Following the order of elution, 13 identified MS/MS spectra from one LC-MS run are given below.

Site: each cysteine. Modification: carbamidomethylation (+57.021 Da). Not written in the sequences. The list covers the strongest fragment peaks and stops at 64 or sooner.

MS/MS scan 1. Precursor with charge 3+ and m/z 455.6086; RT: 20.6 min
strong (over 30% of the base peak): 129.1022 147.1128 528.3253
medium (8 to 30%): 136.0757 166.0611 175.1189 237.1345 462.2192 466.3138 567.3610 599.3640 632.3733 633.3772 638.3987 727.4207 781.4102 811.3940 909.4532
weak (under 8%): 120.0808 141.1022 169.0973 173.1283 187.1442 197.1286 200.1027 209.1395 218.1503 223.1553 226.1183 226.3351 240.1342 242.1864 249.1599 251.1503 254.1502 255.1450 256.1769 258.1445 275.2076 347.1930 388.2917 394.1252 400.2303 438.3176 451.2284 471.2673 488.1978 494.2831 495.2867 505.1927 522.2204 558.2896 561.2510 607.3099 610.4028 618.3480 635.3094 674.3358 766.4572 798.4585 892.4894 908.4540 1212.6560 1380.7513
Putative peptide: RVPLTAQAPQRK
Estimated confidence: confident
Calculated mass: 1363.8048 Da; From protein: Protein phosphatase 1F (Ppm1f, Q9WVR7)
What each peak is:
147.1128 y1
528.3253 y4
599.3640 y5
727.4207 y6
798.4585 y7
256.1769 b2
466.3138 b4
567.3610 b5
638.3987 b6
766.4572 b7
129.1022 y1-H2O
120.0808 b2-NH3 2+
438.3176 a4
610.4028 a6

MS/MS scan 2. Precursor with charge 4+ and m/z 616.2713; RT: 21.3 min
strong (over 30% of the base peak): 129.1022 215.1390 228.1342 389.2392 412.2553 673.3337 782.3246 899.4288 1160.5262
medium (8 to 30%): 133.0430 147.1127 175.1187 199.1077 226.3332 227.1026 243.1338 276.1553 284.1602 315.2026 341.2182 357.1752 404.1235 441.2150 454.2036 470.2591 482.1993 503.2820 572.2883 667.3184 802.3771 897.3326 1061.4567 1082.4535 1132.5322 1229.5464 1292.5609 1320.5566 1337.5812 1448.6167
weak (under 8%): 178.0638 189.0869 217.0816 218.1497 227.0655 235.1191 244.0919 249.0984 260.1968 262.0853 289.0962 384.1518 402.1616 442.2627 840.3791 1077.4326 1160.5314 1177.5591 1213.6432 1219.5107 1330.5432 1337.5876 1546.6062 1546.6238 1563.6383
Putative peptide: TDQHGKPHCVCQDPETCPPAK
Estimated confidence: confident
Calculated mass: 2461.0573 Da; From protein: SPARC-like protein 1 (Sparcl1, P24054)
What each peak is:
147.1127 y1
218.1497 y2
315.2026 y3
412.2553 y4
572.2883 y5
673.3337 y6
802.3771 y7
899.4288 y8
217.0816 b2
482.1993 b4
667.3184 b6
1061.4567 b9
1160.5262 b10
1320.5566 b11
1448.6167 b12
1563.6383 b13
782.3246 b13 2+
129.1022 y1-H2O
441.2150 y8-H2O 2+
1546.6238 b13-NH3
189.0869 a2
454.2036 a4
1132.5322 a10
1292.5609 a11
199.1077 PE-CO internal
227.1026 PE internal
235.1191 PH internal
244.0919 DQ internal
262.0853 TC internal
289.0962 CQ internal
404.1235 CQD internal
133.0430 immonium C(cam)

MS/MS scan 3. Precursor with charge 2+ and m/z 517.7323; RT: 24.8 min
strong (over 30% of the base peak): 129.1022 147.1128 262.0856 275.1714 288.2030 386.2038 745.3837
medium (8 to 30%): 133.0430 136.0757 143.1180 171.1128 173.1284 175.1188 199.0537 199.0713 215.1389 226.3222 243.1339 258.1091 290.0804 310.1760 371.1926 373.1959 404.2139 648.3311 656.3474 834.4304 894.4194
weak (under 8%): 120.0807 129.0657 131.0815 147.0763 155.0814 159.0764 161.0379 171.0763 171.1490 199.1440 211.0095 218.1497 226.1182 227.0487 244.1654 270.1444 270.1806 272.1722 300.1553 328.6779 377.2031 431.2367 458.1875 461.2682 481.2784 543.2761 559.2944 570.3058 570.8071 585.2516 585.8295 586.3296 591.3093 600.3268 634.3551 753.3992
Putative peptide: CEPGSTDLR
Estimated confidence: confident
Calculated mass: 1033.4499 Da
What each peak is:
175.1188 y1
288.2030 y2
591.3093 y5
648.3311 y6
745.3837 y7
373.1959 y7 2+
290.0804 b2
386.2038 y3-NH3
133.0430 a1
262.0856 a2
458.1875 PGSTD internal

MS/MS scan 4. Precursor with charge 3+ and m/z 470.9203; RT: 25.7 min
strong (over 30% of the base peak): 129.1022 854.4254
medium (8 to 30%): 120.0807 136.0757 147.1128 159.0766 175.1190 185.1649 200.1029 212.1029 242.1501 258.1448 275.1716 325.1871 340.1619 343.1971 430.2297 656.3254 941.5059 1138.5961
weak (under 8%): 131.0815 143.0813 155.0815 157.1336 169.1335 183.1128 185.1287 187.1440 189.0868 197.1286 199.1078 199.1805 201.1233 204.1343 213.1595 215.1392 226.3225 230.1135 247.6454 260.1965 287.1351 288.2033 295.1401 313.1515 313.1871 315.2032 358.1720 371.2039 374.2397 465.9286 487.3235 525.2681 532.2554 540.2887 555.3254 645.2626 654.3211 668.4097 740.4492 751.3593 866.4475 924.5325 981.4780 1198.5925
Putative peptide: VLSEKPTPEGPEK
Estimated confidence: probable
Calculated mass: 1409.7402 Da; From protein: STE20-like serine/threonine-protein kinase (Slk, O08815)
What each peak is:
147.1128 y1
430.2297 y4
656.3254 y6
854.4254 y8
1198.5925 y11
213.1595 b2
129.1022 y1-H2O
258.1448 y2-H2O
185.1649 a2

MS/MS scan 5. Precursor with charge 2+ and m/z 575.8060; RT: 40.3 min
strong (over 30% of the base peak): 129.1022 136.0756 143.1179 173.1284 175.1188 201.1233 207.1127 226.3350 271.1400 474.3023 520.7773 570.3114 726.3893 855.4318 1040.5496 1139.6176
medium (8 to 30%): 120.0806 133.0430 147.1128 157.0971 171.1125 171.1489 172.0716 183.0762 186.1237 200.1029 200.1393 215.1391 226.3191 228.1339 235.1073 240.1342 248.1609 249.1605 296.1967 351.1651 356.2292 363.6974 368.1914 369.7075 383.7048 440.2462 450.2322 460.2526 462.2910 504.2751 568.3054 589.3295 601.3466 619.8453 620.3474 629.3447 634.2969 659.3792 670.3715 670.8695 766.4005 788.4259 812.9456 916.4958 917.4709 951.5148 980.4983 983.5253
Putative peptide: AVEEM[Oxidation]ITITK
Estimated confidence: probable
Calculated mass: 1149.5951 Da; From protein: Neurofilament medium polypeptide (Nefm, P12839)
What each peak is:
147.1128 y1
248.1609 y2
462.2910 y4
980.4983 y8
171.1125 b2
129.1022 y1-H2O
916.4958 y8-CH4SO
143.1179 a2

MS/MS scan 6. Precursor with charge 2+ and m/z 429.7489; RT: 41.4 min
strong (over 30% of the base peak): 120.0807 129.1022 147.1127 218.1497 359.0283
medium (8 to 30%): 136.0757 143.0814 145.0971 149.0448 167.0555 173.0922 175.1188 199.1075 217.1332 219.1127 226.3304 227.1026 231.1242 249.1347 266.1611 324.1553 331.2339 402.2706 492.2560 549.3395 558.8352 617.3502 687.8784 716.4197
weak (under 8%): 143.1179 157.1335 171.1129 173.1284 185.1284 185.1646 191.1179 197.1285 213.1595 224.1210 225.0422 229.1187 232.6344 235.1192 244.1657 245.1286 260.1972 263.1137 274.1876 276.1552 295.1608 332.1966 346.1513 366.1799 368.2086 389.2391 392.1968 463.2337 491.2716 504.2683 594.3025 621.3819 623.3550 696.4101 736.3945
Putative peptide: AAVLDLEK
Estimated confidence: probable
Calculated mass: 857.4858 Da; From protein: Early endosome antigen 1 (Eea1, A0A8I6AIN6)
What each peak is:
147.1127 y1
276.1552 y2
389.2391 y3
504.2683 y4
617.3502 y5
716.4197 y6
143.0814 b2
129.1022 y1-H2O
Looks chimeric with: KHPEPFFALAK (3+), giving y2 218.1497, b2 266.1611, y3 331.2339, y4 402.2706, b4 492.2560, y5 549.3395, y6 696.4101

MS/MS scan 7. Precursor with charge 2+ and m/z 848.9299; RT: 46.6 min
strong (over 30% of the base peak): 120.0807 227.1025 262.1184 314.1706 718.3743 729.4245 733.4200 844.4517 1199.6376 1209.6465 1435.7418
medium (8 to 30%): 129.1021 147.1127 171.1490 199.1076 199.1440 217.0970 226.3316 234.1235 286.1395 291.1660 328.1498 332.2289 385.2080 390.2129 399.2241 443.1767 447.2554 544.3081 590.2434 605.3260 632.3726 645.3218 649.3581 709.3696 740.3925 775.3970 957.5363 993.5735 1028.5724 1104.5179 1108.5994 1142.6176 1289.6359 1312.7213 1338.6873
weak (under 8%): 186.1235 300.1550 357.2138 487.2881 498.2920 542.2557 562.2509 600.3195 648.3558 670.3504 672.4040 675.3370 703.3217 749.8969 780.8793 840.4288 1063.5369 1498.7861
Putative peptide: FNPETDFLTGKDGKK
Estimated confidence: confident
Calculated mass: 1695.8468 Da; From protein: Aconitate hydratase, mitochondrial (Aco2, Q9ER34)
What each peak is:
147.1127 y1
332.2289 y3
447.2554 y4
632.3726 y6
733.4200 y7
993.5735 y9
1108.5994 y10
1209.6465 y11
605.3260 y11 2+
1338.6873 y12
1435.7418 y13
718.3743 y13 2+
775.3970 y14 2+
262.1184 b2
129.1021 y1-H2O
709.3696 y13-H2O 2+
703.3217 b13-NH3 2+
234.1235 a2
186.1235 GK internal
199.1076 PE-CO internal
227.1025 PE internal
328.1498 PET internal
443.1767 PETD internal
590.2434 PETDF internal
120.0807 immonium F

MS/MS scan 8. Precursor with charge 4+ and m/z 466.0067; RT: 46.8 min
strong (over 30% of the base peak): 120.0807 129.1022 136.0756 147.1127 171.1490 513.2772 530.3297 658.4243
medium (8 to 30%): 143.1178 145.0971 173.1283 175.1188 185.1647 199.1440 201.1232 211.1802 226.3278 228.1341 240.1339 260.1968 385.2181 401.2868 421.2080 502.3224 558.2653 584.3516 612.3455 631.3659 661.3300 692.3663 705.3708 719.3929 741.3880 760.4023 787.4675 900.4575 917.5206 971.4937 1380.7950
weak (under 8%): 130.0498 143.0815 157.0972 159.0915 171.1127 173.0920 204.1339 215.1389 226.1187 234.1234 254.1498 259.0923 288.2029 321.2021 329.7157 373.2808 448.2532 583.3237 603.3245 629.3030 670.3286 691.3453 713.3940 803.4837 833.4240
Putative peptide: YKDIIRQPSEEEIIK
Estimated confidence: confident
Calculated mass: 1859.9993 Da; From protein: Astrocytic phosphoprotein PEA-15 (Pea15, Q5U318)
What each peak is:
147.1127 y1
260.1968 y2
373.2808 y3
502.3224 y4
631.3659 y5
760.4023 y6
917.5206 b7
129.1022 y1-H2O
136.0756 immonium Y
Looks chimeric with: RLDQVEKELLR (3+), giving y1 175.1188, y2 288.2029, b3 385.2181, y3 401.2868, b4 513.2772, y4 530.3297, b5 612.3455, y5 658.4243, b6 741.3880, y6 787.4675

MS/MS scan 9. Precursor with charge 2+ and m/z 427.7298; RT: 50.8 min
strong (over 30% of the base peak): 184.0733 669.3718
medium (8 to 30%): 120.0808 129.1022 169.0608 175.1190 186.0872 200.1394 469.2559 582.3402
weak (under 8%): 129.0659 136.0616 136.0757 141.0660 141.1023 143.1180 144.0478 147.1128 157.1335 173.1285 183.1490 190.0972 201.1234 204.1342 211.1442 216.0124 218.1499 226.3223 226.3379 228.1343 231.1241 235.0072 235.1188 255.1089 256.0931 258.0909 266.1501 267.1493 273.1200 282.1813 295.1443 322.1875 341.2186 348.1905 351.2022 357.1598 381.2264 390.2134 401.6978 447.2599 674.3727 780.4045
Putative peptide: GQSLFFR
Estimated confidence: confident
Calculated mass: 853.4446 Da; From protein: Putative protein-lysine deacylase ABHD14B (Abhd14b, Q6DGG1)
What each peak is:
175.1190 y1
322.1875 y2
469.2559 y3
582.3402 y4
669.3718 y5
186.0872 b2
273.1200 b3
780.4045 y6-NH3
390.2134 y6-H2O 2+
169.0608 b2-NH3
255.1089 b3-H2O
256.0931 b3-NH3
348.1905 SLF internal
120.0808 immonium F

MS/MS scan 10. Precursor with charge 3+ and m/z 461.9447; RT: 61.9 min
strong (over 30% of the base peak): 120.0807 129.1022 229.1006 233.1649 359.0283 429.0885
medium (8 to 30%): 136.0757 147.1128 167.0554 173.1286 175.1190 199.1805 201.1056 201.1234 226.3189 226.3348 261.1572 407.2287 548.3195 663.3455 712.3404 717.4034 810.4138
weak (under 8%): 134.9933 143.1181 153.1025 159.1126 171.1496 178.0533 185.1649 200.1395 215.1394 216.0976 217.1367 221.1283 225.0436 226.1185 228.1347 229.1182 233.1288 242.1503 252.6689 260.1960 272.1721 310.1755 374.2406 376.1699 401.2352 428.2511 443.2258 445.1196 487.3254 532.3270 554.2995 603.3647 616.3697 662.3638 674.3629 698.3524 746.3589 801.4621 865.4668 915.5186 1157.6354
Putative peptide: LLNKDLAELINK
Estimated confidence: probable
Calculated mass: 1382.8133 Da; From protein: Protein-tyrosine kinase 2-beta (Ptk2b, P70600)
What each peak is:
147.1128 y1
261.1572 y2
374.2406 y3
487.3254 y4
616.3697 y5
915.5186 y8
129.1022 y1-H2O
199.1805 a2

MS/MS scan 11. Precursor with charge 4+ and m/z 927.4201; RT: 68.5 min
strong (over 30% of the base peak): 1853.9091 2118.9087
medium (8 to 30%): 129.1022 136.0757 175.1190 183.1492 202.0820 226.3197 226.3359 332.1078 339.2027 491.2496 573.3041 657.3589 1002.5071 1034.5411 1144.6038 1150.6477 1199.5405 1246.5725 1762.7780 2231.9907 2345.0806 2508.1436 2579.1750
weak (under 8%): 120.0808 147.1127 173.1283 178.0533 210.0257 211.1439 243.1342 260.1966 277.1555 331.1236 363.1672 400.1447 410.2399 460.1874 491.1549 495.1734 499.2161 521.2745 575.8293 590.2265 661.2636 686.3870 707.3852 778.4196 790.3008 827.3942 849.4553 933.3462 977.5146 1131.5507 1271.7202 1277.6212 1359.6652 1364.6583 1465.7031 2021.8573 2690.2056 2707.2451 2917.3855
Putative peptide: NSECVAEPIQAYIIPSGDAHQSEYIAPCDCRR
Estimated confidence: confident
Calculated mass: 3705.6610 Da; From protein: Xaa-Pro aminopeptidase 1 (Xpnpep1, O54975)
What each peak is:
175.1190 y1
491.2496 y3
1762.7780 y14
2021.8573 y17
2118.9087 y18
2231.9907 y19
2345.0806 y20
2508.1436 y21
2579.1750 y22
2707.2451 y23
2917.3855 y25
202.0820 b2
331.1236 b3
491.1549 b4
590.2265 b5
661.2636 b6
790.3008 b7
1199.5405 b11
2690.2056 y23-NH3
183.1492 PI-CO internal
211.1439 PI internal
277.1555 YI internal
339.2027 PIQ internal
363.1672 QAY internal
410.2399 PIQA internal
460.1874 ECVA internal
573.3041 PIQAY internal
686.3870 PIQAYI internal
136.0757 immonium Y

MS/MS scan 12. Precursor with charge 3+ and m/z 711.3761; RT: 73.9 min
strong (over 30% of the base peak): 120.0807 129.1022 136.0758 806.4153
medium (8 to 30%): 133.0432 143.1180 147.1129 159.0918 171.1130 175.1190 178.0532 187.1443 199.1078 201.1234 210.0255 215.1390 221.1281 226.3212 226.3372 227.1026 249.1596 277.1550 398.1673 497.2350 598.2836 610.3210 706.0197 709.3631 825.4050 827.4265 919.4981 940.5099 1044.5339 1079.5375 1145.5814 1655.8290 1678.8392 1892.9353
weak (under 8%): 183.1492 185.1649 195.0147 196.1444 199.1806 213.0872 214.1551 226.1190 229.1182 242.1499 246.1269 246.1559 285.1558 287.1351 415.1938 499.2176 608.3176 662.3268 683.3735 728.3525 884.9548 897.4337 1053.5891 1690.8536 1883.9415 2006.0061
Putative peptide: VKQENLDLICIPTSFQAR
Estimated confidence: confident
Calculated mass: 2131.1096 Da; From protein: Ribose-5-phosphate isomerase (Rpia, D4A7L6)
What each peak is:
175.1190 y1
246.1559 y2
608.3176 y5
709.3631 y6
806.4153 y7
919.4981 y8
1079.5375 y9
827.4265 b7
940.5099 b8
1053.5891 b9
120.0807 immonium F
133.0432 immonium C(cam)
Looks chimeric with: QLVDIREPETQPVCFFR (3+), giving b2 242.1499, y5 728.3525, y6 825.4050, y13 1678.8392, y15 1892.9353, y16 2006.0061

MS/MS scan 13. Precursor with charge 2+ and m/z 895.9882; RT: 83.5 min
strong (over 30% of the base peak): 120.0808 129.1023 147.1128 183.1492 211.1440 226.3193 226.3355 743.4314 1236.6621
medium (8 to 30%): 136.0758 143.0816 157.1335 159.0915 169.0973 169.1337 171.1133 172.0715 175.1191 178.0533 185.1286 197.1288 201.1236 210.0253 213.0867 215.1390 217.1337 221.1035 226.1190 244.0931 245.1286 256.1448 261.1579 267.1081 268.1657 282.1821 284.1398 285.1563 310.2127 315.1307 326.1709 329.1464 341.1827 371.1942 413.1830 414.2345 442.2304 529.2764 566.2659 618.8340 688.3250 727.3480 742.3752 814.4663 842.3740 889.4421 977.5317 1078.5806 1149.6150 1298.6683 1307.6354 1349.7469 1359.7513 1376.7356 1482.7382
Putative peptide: AAEGLLPFAEADAFLKK
Estimated confidence: probable
Calculated mass: 1789.9614 Da; From protein: MAP7 domain-containing protein 1 (Map7d1, A0A8I5ZM56)
What each peak is:
147.1128 y1
1236.6621 y11
618.8340 y11 2+
1349.7469 y12
143.0816 b2
329.1464 b4
442.2304 b5
129.1023 y1-H2O
414.2345 a5
120.0808 immonium F

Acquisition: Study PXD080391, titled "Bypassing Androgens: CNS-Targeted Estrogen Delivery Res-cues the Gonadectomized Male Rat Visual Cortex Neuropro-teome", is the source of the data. The sample under study is from Rattus norvegicus. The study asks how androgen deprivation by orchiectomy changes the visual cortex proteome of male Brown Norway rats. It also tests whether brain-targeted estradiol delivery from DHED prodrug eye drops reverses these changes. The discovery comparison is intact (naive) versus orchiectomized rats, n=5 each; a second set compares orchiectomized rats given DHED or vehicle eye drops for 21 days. Sample details: strain: Brown Norway; material: visual cortex. Proteins were cut into peptides with trypsin. Which instrument? Orbitrap Exploris 480.